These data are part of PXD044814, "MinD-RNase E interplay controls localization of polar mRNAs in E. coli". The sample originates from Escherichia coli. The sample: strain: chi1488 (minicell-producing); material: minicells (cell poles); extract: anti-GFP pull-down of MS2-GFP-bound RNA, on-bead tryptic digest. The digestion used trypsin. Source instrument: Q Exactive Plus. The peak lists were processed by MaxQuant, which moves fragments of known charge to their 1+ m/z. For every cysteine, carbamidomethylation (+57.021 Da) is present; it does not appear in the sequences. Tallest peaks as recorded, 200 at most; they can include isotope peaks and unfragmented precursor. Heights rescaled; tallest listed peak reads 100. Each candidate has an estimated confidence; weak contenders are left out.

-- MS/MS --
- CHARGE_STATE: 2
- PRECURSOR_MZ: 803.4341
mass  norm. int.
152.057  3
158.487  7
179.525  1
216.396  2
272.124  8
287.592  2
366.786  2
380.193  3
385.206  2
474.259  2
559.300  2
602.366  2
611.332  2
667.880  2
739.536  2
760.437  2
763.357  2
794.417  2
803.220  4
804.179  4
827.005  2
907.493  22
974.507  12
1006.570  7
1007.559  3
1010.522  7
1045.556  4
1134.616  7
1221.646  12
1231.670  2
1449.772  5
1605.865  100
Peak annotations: 272.124: b3+, 385.206: b4+, 474.259: y4+, 559.300: y10-NH3++, 602.366: y5+, 611.332: y11++, 667.880: y12++, 760.437: y7+, 794.417: precursor-H2O++, 907.493: y8+, 1006.570: y9+, 1134.616: y10+, 1221.646: y11+, 1449.772: y13+, 1605.865: precursor+
Best match: GVDISQVFSAKDIAR, probability 99%
Modified residues: none
Precursor error: +0.9 ppm
Intensity explained: 74%
Bond coverage: 9 of 14
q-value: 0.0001
Protein: Glycine betaine/proline betaine transport system ATP-binding protein ProV (proV, P14175)
Protein positions: 267-281
Taxon: Escherichia coli
Neutral mass: 1604.854 Da
Stretches of unproven order: G1-V2, S9-A10, D12-R15